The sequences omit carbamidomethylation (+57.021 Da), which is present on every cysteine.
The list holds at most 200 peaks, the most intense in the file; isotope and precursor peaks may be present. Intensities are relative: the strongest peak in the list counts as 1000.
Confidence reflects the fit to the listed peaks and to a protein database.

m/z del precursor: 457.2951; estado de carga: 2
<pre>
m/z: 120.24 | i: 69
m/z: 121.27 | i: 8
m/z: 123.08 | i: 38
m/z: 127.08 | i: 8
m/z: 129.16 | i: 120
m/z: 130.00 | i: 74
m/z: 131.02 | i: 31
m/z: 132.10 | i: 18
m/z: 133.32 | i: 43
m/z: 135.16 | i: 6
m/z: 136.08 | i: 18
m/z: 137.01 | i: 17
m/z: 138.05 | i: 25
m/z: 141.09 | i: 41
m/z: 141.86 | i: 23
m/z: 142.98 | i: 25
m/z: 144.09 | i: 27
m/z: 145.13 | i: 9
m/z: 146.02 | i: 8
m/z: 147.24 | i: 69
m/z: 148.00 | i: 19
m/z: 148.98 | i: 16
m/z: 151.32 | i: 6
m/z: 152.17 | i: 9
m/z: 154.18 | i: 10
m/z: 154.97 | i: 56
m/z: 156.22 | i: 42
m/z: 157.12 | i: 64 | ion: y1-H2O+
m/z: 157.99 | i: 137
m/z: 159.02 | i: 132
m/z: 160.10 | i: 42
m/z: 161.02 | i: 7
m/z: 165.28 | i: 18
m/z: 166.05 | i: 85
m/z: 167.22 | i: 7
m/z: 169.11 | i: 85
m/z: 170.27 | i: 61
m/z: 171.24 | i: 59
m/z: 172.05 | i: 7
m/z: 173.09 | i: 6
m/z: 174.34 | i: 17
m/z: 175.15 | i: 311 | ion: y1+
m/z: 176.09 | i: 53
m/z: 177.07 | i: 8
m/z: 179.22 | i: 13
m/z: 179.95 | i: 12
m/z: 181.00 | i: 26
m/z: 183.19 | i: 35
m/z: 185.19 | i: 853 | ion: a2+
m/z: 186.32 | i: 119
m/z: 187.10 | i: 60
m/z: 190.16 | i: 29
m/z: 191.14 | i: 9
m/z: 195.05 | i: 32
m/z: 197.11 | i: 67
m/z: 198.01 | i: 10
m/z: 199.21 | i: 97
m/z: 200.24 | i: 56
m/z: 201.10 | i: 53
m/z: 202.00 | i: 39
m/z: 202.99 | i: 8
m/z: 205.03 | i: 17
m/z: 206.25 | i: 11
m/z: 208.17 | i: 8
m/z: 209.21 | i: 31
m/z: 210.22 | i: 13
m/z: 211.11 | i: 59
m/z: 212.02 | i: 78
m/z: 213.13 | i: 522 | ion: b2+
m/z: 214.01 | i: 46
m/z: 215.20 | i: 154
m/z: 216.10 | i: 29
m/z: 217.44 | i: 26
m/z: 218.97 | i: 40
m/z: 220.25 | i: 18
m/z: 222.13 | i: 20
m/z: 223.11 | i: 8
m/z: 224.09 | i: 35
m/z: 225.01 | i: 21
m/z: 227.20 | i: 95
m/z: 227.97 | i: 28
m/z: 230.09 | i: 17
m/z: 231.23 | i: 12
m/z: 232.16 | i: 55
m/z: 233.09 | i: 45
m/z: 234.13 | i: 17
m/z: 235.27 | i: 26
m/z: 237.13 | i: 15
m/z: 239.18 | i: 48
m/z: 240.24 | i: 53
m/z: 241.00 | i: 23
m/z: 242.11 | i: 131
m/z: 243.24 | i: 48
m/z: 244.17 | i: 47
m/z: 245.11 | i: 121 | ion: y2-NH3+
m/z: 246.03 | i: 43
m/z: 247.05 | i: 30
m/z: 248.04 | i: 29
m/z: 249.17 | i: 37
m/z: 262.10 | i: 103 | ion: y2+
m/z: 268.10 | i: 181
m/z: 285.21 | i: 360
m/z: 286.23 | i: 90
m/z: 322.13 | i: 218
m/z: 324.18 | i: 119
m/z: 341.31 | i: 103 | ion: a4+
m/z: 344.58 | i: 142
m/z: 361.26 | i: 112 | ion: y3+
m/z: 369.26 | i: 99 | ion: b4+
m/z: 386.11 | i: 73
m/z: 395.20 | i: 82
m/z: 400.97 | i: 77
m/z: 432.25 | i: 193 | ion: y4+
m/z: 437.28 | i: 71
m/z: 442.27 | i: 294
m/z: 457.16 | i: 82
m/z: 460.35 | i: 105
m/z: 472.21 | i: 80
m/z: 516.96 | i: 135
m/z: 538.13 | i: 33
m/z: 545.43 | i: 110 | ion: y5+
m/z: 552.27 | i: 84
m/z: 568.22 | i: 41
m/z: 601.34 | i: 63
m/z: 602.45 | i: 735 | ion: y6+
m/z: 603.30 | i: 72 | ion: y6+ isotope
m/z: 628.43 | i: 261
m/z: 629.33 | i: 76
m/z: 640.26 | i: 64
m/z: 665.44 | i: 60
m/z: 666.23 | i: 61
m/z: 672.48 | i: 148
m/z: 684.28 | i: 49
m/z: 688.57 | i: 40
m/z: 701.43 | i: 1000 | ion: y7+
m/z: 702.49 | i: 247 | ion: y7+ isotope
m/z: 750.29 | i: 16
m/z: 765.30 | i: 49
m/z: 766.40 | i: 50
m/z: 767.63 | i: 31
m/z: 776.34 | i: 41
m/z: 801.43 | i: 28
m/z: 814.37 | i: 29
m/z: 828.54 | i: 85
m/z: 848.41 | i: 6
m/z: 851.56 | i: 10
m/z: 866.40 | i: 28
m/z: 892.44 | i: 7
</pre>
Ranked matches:
1) LVVGLAVSR	99%
PTMs: none
Chemical formula: C41H76N12O11
Precursor error: -0.0 ppm
Share of listed intensity explained: 40%
Bonds covered: 7 of 8
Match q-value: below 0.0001
Protein's organism: Mycolicibacterium smegmatis
Neutral mass: 912.576 Da
Order not fixed by the main ion series: L1-V2

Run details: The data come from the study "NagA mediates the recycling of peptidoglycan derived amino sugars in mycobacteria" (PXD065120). The biological source of the sample is Mycolicibacterium smegmatis. Sample details: material: whole cells; medium: Middlebrook 7H9; time: mid-exponential phase (OD600 0.8); genotype: nagA deletion mutant. enzyme=trypsin. The measurements were made on Orbitrap Fusion. Fragment tolerance: 0.5 m/z.